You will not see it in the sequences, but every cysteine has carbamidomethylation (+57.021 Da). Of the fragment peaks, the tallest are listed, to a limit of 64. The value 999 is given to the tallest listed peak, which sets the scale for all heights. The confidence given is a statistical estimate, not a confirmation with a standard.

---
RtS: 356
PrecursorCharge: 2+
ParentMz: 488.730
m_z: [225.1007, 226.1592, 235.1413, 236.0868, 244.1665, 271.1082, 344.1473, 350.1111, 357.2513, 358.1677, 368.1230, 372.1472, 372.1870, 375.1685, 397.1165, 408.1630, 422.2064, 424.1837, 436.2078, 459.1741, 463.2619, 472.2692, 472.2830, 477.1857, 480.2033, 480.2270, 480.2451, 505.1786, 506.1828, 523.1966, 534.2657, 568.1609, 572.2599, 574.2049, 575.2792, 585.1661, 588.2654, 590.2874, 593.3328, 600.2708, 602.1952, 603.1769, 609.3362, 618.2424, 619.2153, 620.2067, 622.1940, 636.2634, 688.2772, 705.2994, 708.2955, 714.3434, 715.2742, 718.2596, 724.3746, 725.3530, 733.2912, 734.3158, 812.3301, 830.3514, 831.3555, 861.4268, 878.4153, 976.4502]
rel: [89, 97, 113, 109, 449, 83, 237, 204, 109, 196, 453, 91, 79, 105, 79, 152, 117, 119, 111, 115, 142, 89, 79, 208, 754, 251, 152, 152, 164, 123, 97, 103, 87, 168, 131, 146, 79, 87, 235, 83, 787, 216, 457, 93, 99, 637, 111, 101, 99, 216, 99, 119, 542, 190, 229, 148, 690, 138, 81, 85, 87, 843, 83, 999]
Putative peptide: [-17.0265]-QAAM[+15.9949]GAGFPK
Assignment confidence: tentative, 60%
Neutral mass: 975.445 Da
Explained peaks: y2 (244.1665); p-NH3++ (480.2270); a8 (705.2994); b8-H2O (715.2742); b8 (733.2912); b9-H2O (812.3301); b9 (830.3514); b9 isotope (831.3555); p (976.4502)

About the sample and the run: organism=Brucella abortus. Sample details: material: cell lysate; extract: Strep-tag affinity pull-down of MpcA (MagStrep XT beads). Peptides were produced with trypsin as the protease. The spectra were recorded on timsTOF Pro.